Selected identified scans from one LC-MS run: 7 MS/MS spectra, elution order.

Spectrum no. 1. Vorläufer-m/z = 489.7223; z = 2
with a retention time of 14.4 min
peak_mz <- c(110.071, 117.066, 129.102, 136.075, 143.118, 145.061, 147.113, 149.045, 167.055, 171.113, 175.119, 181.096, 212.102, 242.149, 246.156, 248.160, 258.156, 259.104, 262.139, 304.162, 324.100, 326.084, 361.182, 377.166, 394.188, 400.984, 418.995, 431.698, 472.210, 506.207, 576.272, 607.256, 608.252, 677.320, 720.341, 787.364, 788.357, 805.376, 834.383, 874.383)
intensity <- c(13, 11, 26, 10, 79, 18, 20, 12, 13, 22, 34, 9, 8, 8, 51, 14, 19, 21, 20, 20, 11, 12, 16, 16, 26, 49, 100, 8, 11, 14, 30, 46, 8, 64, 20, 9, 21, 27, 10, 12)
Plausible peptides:
- SGNLTEDDK - firm
Elemental formula: C38H63N11O19 | Precursor mass error: -0.1 ppm | Cleavages seen: 7 of 8 | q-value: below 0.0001 | Precursor neutral mass: 977.430 Da
Peak annotations: {"117.07": "a2", "129.10": "y1-H2O", "145.06": "b2", "147.11": "y1", "259.10": "b3", "262.14": "y2", "377.17": "y3", "506.21": "y4", "607.26": "y5", "720.34": "y6", "834.38": "y7", "874.38": "y8-NH3"}

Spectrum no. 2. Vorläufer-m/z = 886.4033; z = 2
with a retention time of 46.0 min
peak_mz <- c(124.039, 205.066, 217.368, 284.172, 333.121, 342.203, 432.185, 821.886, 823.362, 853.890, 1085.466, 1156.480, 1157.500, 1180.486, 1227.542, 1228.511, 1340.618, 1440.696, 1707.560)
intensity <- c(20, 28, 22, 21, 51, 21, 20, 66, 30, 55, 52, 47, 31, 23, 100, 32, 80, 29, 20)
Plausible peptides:
- GM[Oxidation]QVLAAC[Carbamidomethyl]FTEEGSQK - good
Elemental formula: C73H118N20O27S2 | Precursor mass error: +0.2 ppm | Cleavages seen: 6 of 15 | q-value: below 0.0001 | Precursor neutral mass: 1770.792 Da
Peak annotations: {"205.07": "b2", "333.12": "b3", "432.19": "b4", "1085.47": "y9", "1156.48": "y10", "1227.54": "y11", "1340.62": "y12"}

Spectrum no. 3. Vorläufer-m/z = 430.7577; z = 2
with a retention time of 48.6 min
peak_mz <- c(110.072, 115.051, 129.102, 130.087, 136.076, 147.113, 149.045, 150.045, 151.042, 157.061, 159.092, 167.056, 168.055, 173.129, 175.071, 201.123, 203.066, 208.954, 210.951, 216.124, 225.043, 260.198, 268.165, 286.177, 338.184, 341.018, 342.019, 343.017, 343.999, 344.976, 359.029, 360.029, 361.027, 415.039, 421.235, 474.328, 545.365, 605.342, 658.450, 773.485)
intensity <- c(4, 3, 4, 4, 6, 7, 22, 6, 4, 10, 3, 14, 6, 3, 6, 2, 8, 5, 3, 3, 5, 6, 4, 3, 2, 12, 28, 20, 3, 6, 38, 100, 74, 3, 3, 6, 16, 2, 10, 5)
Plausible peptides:
- SDIATLLK - good
Elemental formula: C38H69N9O13 | Precursor mass error: -0.7 ppm | Cleavages seen: 5 of 7 | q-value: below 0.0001 | Precursor neutral mass: 859.501 Da
Peak annotations: {"129.10": "y1-H2O", "130.09": "y1-NH3", "147.11": "y1", "175.07": "a2", "203.07": "b2", "260.20": "y2", "474.33": "y4", "545.37": "y5", "658.45": "y6"}

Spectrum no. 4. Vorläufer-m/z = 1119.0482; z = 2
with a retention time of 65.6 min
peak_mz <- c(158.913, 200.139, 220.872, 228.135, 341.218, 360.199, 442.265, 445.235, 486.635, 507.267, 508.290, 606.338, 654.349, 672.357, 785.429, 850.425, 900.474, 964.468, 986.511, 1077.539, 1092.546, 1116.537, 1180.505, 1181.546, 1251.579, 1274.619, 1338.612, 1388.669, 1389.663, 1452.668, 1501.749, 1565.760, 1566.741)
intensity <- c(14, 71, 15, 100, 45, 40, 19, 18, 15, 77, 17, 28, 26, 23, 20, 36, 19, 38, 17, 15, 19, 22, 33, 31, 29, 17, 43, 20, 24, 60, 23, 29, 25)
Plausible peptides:
- NIITTELNSATDNPM[Oxidation]VFANR - firm
Elemental formula: C94H153N27O34S | Precursor mass error: +1.1 ppm | Cleavages seen: 12 of 19 | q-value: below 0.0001 | Precursor neutral mass: 2236.082 Da
Peak annotations: {"200.14": "a2", "228.14": "b2", "341.22": "b3", "360.20": "y3", "442.27": "b4", "507.27": "y4", "606.34": "y5", "654.35": "b6-H2O", "672.36": "b6", "850.43": "y7", "900.47": "y8-CH4SO", "964.47": "y8", "986.51": "b9", "1116.54": "y10-CH4SO", "1251.58": "y11", "1274.62": "y12-CH4SO", "1338.61": "y12", "1452.67": "y13", "1501.75": "y14-CH4SO", "1565.76": "y14"}

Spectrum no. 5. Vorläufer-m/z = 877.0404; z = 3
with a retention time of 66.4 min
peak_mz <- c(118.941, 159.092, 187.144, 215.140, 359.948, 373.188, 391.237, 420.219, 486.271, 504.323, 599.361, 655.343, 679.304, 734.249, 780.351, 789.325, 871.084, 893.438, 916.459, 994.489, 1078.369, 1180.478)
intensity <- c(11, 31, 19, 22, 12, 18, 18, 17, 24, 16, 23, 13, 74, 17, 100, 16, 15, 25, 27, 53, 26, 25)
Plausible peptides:
- ELC[Carbamidomethyl]EQEC[Carbamidomethyl]EWEEITITGSDGSTR - good
Elemental formula: C106H165N29O45S2 | Precursor mass error: +1.4 ppm | Cleavages seen: 6 of 21 | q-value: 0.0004 | Precursor neutral mass: 2628.099 Da
Peak annotations: {"159.09": "Imm-W", "215.14": "a2", "420.22": "y4", "679.30": "y7", "780.35": "y8", "893.44": "y9", "994.49": "y10", "1078.37": "b8"}

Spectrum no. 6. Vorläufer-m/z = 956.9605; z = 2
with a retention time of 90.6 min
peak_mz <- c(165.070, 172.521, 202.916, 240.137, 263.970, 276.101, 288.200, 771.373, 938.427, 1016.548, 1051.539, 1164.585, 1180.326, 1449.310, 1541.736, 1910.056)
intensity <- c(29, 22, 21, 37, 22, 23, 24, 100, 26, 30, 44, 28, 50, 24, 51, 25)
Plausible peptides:
- M[Oxidation]QSSADLIIQEFMDLR - good
Elemental formula: C81H133N21O28S2 | Precursor mass error: -0.3 ppm | Cleavages seen: 5 of 15 | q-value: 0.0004 | Precursor neutral mass: 1911.906 Da
Peak annotations: {"276.10": "b2", "288.20": "y2", "938.43": "y7", "1051.54": "y8", "1164.59": "y9"}

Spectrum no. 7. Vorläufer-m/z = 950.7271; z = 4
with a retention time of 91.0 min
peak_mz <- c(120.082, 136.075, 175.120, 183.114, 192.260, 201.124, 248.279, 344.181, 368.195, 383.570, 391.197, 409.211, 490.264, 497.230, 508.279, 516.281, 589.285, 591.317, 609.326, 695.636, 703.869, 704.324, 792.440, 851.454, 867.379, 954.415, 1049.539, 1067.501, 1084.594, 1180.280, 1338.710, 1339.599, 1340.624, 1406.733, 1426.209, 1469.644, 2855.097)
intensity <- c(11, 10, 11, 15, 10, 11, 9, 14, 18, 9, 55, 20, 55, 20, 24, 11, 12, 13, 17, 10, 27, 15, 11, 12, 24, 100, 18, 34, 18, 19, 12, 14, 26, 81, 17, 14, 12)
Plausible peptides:
- [Gln->pyro-Glu]-QPVTVTELVDSGILRPSTVNELESGQISYDEVGER - good
Elemental formula: C163H263N43O61 | Precursor mass error: -0.2 ppm | Cleavages seen: 10 of 34 | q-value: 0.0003 | Precursor neutral mass: 3798.879 Da
Peak annotations: {"136.08": "Imm-Y", "175.12": "y1", "183.11": "int(VT-H2O)", "201.12": "int(VT)", "344.18": "int(TEL)", "391.20": "b4-H2O", "409.21": "b4", "490.26": "b5-H2O", "508.28": "b5", "591.32": "b6-H2O", "609.33": "b6", "704.32": "y6", "851.45": "b8", "867.38": "y7", "954.42": "y8", "1067.50": "y9", "1339.60": "y12"}

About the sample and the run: The sample is from Homo sapiens. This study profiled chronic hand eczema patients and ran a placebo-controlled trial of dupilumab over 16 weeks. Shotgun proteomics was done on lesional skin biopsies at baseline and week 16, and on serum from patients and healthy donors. Digestion: trypsin. Instrument = Orbitrap Exploris 480; fragmentation = HCD.